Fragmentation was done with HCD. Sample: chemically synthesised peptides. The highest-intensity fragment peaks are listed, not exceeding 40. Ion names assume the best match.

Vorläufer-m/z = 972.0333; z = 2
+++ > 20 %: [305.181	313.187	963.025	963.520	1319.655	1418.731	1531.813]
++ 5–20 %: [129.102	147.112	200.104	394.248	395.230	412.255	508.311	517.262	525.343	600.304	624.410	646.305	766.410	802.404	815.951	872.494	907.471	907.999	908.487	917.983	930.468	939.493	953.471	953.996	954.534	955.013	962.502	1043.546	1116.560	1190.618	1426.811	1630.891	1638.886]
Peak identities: 147.112 = y1; 305.181 = y3; 517.262 = y5; 646.305 = y6; 802.404 = y7; 930.468 = y8; 1043.546 = y9; 1190.618 = y10; 1319.655 = y11; 1418.731 = y12; 1531.813 = y13; 766.410 = y13²⁺; 1630.891 = y14; 815.951 = y14²⁺; 872.494 = y15²⁺; 907.999 = y16²⁺; 200.104 = b2; 313.187 = b3; 412.255 = b4; 525.343 = b5; 624.410 = b6; 1426.811 = b12; 1638.886 = b14; 129.102 = y1-H2O; 394.248 = b4-H2O; 395.230 = b4-NH3; 508.311 = b5-NH3; 963.025 = parent-H2O²⁺; 963.520 = parent-NH3²⁺
Rank 1: QALVLVEFLQREPDGTK - 0.99
PTMs: none; Molecular formula: C87H143N23O27; Calculated mass: 1942.0524 Da; Bond coverage: 14 of 16; Residues the ladder does not order: P13-D14, G15-T16